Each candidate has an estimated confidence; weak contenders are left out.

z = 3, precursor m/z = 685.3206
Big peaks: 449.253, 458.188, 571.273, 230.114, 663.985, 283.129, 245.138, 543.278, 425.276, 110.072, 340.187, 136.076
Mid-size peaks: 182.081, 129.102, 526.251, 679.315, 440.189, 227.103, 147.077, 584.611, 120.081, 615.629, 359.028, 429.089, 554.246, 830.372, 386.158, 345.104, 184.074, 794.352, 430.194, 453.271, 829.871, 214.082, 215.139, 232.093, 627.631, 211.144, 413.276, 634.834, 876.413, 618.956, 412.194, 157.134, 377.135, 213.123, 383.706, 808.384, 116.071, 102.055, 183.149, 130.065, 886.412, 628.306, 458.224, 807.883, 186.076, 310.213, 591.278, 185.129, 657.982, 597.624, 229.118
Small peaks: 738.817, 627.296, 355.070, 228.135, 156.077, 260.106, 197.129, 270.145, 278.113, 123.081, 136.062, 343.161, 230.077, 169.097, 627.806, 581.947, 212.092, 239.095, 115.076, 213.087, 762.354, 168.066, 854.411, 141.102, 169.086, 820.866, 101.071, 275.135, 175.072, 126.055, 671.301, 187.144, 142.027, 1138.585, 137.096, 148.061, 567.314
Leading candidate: SSGAHGEEGSARM[Oxidation]WKALTY, very likely, 90%
Chemical formula: C87H132N26O30S; Calculated monoisotopic mass: 2052.9323 Da; Backbone bonds with an ion: 8 of 18; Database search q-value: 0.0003; Protein: Cytochrome c oxidase subunit 6A1, mitochondrial (Cox6a1, P43024); Position in protein: 27-45; Protein's organism: Mus musculus; Precursor neutral mass: 2052.940 Da
Ion assignments: {"182.081": "y1", "283.129": "y2", "807.883": "y14(2+)", "876.413": "y15(2+)", "627.296": "y17(3+)", "175.072": "b2", "232.093": "b3", "440.189": "b5", "794.352": "b15(2+)", "829.871": "b16(2+)", "886.412": "b17(2+)", "214.082": "b3-H2O", "820.866": "b16-H2O(2+)", "147.077": "a2", "412.194": "a5", "663.985": "precursor-CH4SO(3+)", "679.315": "precursor-H2O(3+)", "102.055": "imm(E)", "110.072": "imm(H)", "136.076": "imm(Y)", "627.631": "y17(3+) isotope", "808.384": "y14(2+) isotope", "830.372": "b16(2+) isotope"}

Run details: The origin of the sample is Mus musculus. Sample conditions: material: brain; strain: C57BL/KS; genotype: Lepr db/+; health: lean control; time: age 15 weeks. No protease was used to prepare these peptides. Ion dissociation was performed by HCD.